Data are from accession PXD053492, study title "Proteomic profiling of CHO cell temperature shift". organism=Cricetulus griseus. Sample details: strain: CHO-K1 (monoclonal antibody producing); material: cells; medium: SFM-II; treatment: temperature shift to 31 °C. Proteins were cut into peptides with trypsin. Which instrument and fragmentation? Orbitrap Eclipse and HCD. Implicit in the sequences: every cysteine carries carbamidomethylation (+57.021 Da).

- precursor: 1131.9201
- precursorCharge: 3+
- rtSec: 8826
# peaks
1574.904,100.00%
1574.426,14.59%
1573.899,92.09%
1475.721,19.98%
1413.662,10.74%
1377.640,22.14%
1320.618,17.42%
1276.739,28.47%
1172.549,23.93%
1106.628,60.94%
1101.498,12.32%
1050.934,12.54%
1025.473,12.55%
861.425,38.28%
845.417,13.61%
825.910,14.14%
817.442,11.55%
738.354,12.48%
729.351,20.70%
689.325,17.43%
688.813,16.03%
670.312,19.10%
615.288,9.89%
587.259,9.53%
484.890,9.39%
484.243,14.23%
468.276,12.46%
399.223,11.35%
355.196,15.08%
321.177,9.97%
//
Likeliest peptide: FSPHFLDWAAFGVMTLPSIGIPLLLWYSSK
ID confidence: high, 90%
Could also be: -
PTMs: none; Mass error: -8.4 ppm; Bonds covered: 10 of 29; Protein's organism: Cricetulus griseus; Observed mass: 3392.738 Da; Order taken from the database: F1-A9, F11-G12, M14-L16, P17-I19, G20-I21, P22-L25, S28-K30
Peak identities: 321.177 = y3, 355.196 = int. PSIG, 399.223 = int. TLPS, 484.243 = y4, 670.312 = y5, 688.813 = b12 2+, 729.351 = b13-H2O 2+, 738.354 = b13 2+, 1101.498 = b9, 1106.628 = y9, 1172.549 = b10, 1276.739 = y11, 1475.721 = b13, 1573.899 = y14, 1574.904 = y14 M+1